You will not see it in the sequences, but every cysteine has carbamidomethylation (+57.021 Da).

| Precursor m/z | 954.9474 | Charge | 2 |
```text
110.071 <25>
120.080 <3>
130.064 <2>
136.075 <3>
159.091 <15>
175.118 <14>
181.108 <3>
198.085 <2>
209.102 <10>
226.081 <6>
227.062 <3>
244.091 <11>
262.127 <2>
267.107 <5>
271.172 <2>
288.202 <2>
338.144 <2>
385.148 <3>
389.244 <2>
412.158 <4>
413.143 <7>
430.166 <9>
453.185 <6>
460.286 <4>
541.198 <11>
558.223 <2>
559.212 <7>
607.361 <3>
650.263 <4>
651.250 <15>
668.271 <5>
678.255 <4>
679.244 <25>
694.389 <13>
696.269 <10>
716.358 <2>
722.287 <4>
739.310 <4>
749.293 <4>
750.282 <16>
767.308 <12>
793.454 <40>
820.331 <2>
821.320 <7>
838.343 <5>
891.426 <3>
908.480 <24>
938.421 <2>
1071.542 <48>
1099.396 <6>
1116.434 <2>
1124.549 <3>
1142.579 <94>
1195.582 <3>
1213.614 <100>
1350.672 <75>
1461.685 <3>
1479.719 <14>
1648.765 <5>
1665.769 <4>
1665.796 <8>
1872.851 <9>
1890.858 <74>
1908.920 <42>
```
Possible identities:
1) QDWEHAAYDVSFATIR	high
Elemental formula: C86H121N23O27
Monoisotopic mass: 1907.8802 Da
Error: +0.0 ppm
Explained intensity: 79%
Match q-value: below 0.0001
Source protein: Signal transducer and activator of transcription 1 (Stat1, P42225)
Neutral mass: 1907.880 Da
Interpreted peaks: imm H at 110.071; imm F at 120.080; imm Y at 136.075; imm W at 159.091; y1 at 175.118; HA-CO internal at 181.108; HA internal at 209.102; b2-H2O at 226.081; b2 at 244.091; EH internal at 267.107; y2-NH3 at 271.172; y2 at 288.202; EHA internal at 338.144; y3 at 389.244; b3-H2O at 412.158; b3-NH3 at 413.143; b3 at 430.166; WEH internal at 453.185; y4 at 460.286; b4-H2O at 541.198; b4 at 559.212; a5 at 668.271; b5-H2O at 678.255; b5-NH3 at 679.244; y6 at 694.389; b5 at 696.269; a6 at 739.310; b6-H2O at 749.293; b6-NH3 at 750.282; b6 at 767.308; y7 at 793.454; b7-H2O at 820.331; b7-NH3 at 821.320; b7 at 838.343; y8 at 908.480; y9 at 1071.542; b9-NH3 at 1099.396; b9 at 1116.434; y10 at 1142.579; y11 at 1213.614; y12 at 1350.672; y13 at 1479.719; y14-NH3 at 1648.765; y14 at 1665.796

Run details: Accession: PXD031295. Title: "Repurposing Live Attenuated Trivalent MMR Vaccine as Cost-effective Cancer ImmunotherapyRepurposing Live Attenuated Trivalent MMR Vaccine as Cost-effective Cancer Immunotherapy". Sample organism: Mus musculus. Peptides were generated by digestion with trypsin. Which instrument? Orbitrap Exploris 480.